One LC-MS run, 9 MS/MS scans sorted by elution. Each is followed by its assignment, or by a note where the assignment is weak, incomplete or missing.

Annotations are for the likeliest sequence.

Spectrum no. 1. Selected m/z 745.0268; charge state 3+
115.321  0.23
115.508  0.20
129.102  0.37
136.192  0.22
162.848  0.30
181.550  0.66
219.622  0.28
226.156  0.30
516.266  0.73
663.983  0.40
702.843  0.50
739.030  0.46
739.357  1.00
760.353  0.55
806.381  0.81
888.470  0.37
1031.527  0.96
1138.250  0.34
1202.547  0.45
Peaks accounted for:
| m/z | ion |
|---|---|
| 806.381 | y_8 |
| 1031.527 | y_10 +PK |
| 516.266 | y_10^2+ |
| 702.843 | y_14^2+ |
| 760.353 | y_15^2+ +D |
| 1202.547 | b_11 |
| 739.030 | precursor-H2O^3+ |
| 739.357 | precursor-NH3^3+ |
| 226.156 | PK internal |
Ranked matches:
1. KDENKVDGMNAPKGQTGNSSR (about even, 60%)
2. something unlisted (about even, 40%)

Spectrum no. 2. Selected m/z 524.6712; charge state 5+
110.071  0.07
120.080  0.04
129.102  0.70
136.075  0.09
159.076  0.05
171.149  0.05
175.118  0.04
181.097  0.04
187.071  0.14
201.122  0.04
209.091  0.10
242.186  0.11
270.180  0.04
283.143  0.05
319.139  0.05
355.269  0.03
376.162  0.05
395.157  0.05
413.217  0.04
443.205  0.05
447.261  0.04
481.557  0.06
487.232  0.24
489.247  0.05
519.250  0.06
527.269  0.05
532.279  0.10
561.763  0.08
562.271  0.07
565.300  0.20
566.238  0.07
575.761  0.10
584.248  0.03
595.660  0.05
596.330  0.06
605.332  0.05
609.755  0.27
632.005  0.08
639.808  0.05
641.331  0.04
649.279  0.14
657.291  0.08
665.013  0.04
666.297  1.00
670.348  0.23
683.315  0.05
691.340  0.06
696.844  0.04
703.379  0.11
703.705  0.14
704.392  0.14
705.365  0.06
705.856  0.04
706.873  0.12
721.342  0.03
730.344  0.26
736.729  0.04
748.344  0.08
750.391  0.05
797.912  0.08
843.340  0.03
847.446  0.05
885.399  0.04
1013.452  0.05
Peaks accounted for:
| m/z | ion |
|---|---|
| 175.118 | y_1 +R |
| 447.261 | y_4 +GSK |
| 691.340 | y_6 +ED |
| 527.269 | y_9^2+ +YAK |
| 641.331 | y_11^2+ +VE |
| 705.365 | y_12^2+ +Q |
| 797.912 | y_14^2+ +GK |
| 532.279 | y_14^3+ |
| 847.446 | y_15^2+ +V |
| 565.300 | y_15^3+ |
| 632.005 | y_17^3+ +SL |
| 670.348 | y_18^3+ +D |
| 703.379 | y_19^3+ +V |
| 696.844 | y_12-NH3^2+ |
| 209.091 | b_2-H2O |
| 395.157 | b_4-H2O |
| 270.180 | LVG internal |
| 136.075 | immonium Y |
Ranked matches:
1. EPGEVVDSLVGKQVEYAKEDGSKR (highly likely, 90%)
Modifications: none
Precursor mass error: +0.3 ppm
Protein's organism: Homo sapiens
Residues the ladder does not order: E1-V5, S8-L9, G11-K12, V14-E15, Y16-K18, E19-D20, G21-K23
Probable co-eluting peptide: IKLSMDHVC(+57.02)LGHY, 3+, precursor 524.93. Ions: b_2 242.186, y_2 319.139, b_3 355.269, y_3 376.162, y_4 489.247, y_5 649.279, y_6 748.344, y_7 885.399

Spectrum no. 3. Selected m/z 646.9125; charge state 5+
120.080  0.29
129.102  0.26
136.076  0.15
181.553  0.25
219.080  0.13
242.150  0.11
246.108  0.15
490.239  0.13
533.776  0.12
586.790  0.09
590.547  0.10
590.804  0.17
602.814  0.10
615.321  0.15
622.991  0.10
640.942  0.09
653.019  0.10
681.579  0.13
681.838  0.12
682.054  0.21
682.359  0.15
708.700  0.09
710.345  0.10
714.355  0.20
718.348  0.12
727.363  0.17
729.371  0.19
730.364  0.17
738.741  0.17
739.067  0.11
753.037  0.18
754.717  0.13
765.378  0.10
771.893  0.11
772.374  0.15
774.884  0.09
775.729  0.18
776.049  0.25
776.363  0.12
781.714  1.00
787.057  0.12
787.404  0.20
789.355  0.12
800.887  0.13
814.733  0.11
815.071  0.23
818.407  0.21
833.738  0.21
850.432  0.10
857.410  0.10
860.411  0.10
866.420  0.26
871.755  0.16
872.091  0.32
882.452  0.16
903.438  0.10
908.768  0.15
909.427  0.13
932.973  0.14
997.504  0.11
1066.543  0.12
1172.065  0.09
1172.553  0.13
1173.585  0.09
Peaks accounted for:
| m/z | ion |
|---|---|
| 615.321 | y_5 |
| 729.371 | y_6 +N |
| 866.420 | y_7 +H |
| 1066.543 | y_9 +SI |
| 533.776 | y_9^2+ |
| 718.348 | y_12^2+ +TMH |
| 774.884 | y_13^2+ +L |
| 818.407 | y_14^2+ +S |
| 882.452 | y_15^2+ +K |
| 932.973 | y_16^2+ +T |
| 997.504 | y_17^2+ +E |
| 714.355 | y_18^3+ +F |
| 1172.065 | y_20^2+ +SD |
| 781.714 | y_20^3+ |
| 814.733 | y_21^3+ +V |
| 833.738 | y_22^3+ +G |
| 871.755 | y_23^3+ +N |
| 246.108 | b_3 +TGS |
| 490.239 | b_5 +ML |
| 789.355 | b_8 +QNG |
| 120.080 | immonium F |
| 815.071 | y_21^3+ iso1 |
| 872.091 | y_23^3+ iso1 |
Ranked matches:
1. TGSMLQNGVSDFETKSLTMHSIHNSQQPR (almost certain, 99%)
Modifications: none
Precursor mass error: +0.5 ppm
Protein's organism: Homo sapiens
Residues the ladder does not order: T1-S3, M4-L5, S10-D11, T18-H20, S21-I22, S25-R29

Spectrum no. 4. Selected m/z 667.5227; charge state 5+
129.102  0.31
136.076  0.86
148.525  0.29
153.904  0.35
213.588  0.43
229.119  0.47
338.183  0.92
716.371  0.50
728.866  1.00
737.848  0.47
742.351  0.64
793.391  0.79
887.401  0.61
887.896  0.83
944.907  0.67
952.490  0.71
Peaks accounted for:
| m/z | ion |
|---|---|
| 742.351 | y_6 |
| 952.490 | y_8 +PI |
| 716.371 | b_7 |
| 728.866 | b_14^2+ |
| 793.391 | b_15^2+ +E |
| 229.119 | VE internal |
| 338.183 | IHS internal |
| 136.076 | immonium Y |
Ranked matches:
1. GAKWTTAPKPTMADELYNQDYPIHSVEDR (about even, 60%)
2. something unlisted (about even, 40%)

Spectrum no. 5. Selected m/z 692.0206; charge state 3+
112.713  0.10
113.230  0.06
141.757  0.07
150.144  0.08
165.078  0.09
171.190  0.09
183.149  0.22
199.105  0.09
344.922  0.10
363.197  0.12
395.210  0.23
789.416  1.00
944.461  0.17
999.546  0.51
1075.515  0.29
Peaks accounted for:
| m/z | ion |
|---|---|
| 363.197 | y_3 +TSR |
| 789.416 | y_7 |
| 395.210 | y_7^2+ |
| 999.546 | y_9 +PI |
| 944.461 | b_10 |
| 1075.515 | b_11 +M |
| 199.105 | b_2-NH3 |
Ranked matches:
1. KSVDAIGGESMPIPTIDTSR (about even, 60%)
2. something unlisted (about even, 40%)

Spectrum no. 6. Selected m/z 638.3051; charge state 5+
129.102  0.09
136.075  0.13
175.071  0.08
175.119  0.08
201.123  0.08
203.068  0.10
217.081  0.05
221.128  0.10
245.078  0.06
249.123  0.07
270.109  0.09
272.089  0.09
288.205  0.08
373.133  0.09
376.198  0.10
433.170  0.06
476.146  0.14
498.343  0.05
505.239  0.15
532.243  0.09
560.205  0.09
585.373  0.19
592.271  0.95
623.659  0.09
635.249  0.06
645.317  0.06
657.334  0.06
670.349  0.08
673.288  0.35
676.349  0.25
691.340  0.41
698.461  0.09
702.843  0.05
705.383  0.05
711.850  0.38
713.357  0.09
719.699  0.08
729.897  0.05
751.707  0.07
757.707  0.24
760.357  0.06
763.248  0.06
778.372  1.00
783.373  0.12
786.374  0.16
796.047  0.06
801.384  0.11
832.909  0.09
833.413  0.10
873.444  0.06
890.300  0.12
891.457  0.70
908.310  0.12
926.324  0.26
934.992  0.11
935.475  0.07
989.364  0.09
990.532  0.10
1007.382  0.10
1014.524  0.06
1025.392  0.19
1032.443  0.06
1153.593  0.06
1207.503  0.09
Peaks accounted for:
| m/z | ion |
|---|---|
| 175.119 | y_1 +R |
| 498.343 | y_4 +LLP |
| 585.373 | y_5 +S |
| 698.461 | y_6 +L |
| 705.383 | y_12^2+ |
| 891.457 | y_15^2+ +DEK |
| 934.992 | y_16^2+ +S |
| 623.659 | y_16^3+ |
| 657.334 | y_17^3+ +T |
| 676.349 | y_18^3+ +G |
| 757.707 | y_20^3+ +DE |
| 801.384 | y_21^3+ +M |
| 673.288 | b_6 |
| 786.374 | b_7 +L |
| 1032.443 | b_9 +MD |
| 560.205 | PDSEM internal |
Ranked matches:
1. IPDSEMLMDEGTSDEKGHMEEKLSLLPR (highly likely, 90%)
Modifications: none
Precursor mass error: +0.3 ppm
Protein's organism: Homo sapiens
Residues the ladder does not order: I1-M6, D14-K16, G17-K22, L25-P27

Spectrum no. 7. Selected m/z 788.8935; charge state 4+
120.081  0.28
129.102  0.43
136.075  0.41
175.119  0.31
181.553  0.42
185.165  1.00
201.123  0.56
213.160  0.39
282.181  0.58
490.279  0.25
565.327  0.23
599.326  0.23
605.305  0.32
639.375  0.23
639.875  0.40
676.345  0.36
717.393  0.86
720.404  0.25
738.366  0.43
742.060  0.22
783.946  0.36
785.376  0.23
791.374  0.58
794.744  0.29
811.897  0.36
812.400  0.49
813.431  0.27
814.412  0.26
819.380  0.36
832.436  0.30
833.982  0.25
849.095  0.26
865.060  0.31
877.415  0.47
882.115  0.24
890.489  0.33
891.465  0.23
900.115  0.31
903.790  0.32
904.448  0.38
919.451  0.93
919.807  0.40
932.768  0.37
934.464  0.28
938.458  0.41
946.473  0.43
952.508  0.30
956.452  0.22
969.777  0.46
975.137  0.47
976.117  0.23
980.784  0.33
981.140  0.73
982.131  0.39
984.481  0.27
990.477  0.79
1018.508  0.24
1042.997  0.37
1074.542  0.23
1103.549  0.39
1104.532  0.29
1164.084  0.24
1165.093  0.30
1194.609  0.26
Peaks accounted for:
| m/z | ion |
|---|---|
| 175.119 | y_1 +R |
| 717.393 | y_7 |
| 832.436 | y_8 +D |
| 1074.542 | y_10 +NK |
| 738.366 | y_14^2+ |
| 811.897 | y_15^2+ +F |
| 877.415 | y_16^2+ +M |
| 1042.997 | y_19^2+ +SMI |
| 1018.508 | y_27^3+ |
| 213.160 | b_2 +VL |
| 814.412 | y_8-H2O |
| 990.477 | y_18-H2O^2+ |
| 185.165 | a_2 |
| 120.081 | immonium F |
| 812.400 | y_15^2+ iso1 |
Ranked matches:
1. VLQDWNALKSMIMFGSQENKDPLSASSR (highly likely, 90%)
Modifications: none
Precursor mass error: +0.6 ppm
Protein's organism: Homo sapiens
Residues the ladder does not order: Q3-K9, S10-I12, G15-E18, N19-K20, P22-S27

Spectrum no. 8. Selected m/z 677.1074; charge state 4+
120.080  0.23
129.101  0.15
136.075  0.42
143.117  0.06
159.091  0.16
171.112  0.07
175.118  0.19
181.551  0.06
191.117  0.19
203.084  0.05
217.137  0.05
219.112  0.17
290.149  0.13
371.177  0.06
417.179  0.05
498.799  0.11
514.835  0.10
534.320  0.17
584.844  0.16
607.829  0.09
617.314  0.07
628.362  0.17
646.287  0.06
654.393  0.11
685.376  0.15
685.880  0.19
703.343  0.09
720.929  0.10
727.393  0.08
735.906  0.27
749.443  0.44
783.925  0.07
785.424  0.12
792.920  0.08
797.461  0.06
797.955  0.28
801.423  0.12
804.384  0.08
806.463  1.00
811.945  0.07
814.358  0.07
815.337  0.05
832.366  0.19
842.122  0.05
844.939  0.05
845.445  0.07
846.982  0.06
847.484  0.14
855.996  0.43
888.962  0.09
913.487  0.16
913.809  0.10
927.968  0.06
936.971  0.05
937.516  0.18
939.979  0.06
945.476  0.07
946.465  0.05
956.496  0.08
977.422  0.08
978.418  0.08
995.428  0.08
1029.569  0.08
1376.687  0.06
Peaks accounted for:
| m/z | ion |
|---|---|
| 175.118 | y_1 +R |
| 514.835 | y_8^2+ |
| 720.929 | y_12^2+ |
| 749.443 | y_13^2+ +G |
| 806.463 | y_14^2+ +N |
| 855.996 | y_15^2+ +V |
| 646.287 | b_6 |
| 832.366 | b_7 +W |
| 995.428 | b_8 +Y |
| 797.461 | y_14-H2O^2+ |
| 797.955 | y_14-NH3^2+ |
| 847.484 | y_15-NH3^2+ |
| 814.358 | b_7-H2O |
| 815.337 | b_7-NH3 |
| 977.422 | b_8-H2O |
| 417.179 | TEW internal |
| 136.075 | immonium Y |
| 159.091 | immonium W |
| 978.418 | b_8-H2O iso1 |
Ranked matches:
1. QMGVTEWYVNGSPIDTLREILKR (highly likely, 90%)
Modifications: none
Precursor mass error: -0.1 ppm
Protein's organism: Homo sapiens
Residues the ladder does not order: Q1-E6, S12-D15, T16-K22

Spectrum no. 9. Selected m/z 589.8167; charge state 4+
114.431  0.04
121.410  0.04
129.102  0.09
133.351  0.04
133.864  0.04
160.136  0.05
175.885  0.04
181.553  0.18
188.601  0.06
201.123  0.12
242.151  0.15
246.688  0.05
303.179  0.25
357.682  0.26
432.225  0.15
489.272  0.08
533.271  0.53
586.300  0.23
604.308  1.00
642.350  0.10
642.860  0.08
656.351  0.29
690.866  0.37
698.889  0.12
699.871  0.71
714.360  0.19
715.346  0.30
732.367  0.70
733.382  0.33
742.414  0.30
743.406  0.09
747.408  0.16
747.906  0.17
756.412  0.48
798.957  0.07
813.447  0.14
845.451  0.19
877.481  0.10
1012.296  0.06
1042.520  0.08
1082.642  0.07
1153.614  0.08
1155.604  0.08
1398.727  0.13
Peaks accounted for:
| m/z | ion |
|---|---|
| 303.179 | y_2 +QR |
| 432.225 | y_3 +E |
| 533.271 | y_4 +T |
| 604.308 | y_5 +A |
| 732.367 | y_6 +Q |
| 845.451 | y_7 +L |
| 714.360 | b_6 |
| 357.682 | b_6^2+ |
| 813.447 | b_7 +V |
| 1082.642 | b_9 +RL |
| 656.351 | b_11^2+ +ND |
| 1398.727 | b_12 +S |
| 699.871 | b_12^2+ |
| 756.412 | b_13^2+ +I |
| 642.350 | b_17^3+ |
| 586.300 | y_5-H2O |
| 715.346 | y_6-NH3 |
| 690.866 | b_12-H2O^2+ |
| 747.408 | b_13-H2O^2+ |
| 747.906 | b_13-NH3^2+ |
| 201.123 | a_2 |
| 242.151 | LQ internal |
Ranked matches:
1. DLKDEIVRLNDSILQATEQR (almost certain, 99%)
Modifications: none
Precursor mass error: -0.7 ppm
Protein's organism: Homo sapiens
Residues the ladder does not order: D1-I6, R8-L9, N10-D11, Q19-R20

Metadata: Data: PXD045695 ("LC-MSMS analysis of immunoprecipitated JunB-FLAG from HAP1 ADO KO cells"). The sample under study is from Homo sapiens. Experimental condition: strain: HAP1; material: cells; genotype: ADO knockout, transfected with JUNB-FLAG plasmid; health: chronic myelogenous leukemia derived cell line; treatment: non-targeting control siRNA; dose: 25 nM siRNA; medium: IMDM; extract: JUNB-FLAG immunoprecipitation (Flag-Trap), Arg-C digest. Instrument: Orbitrap Eclipse; fragmentation: HCD.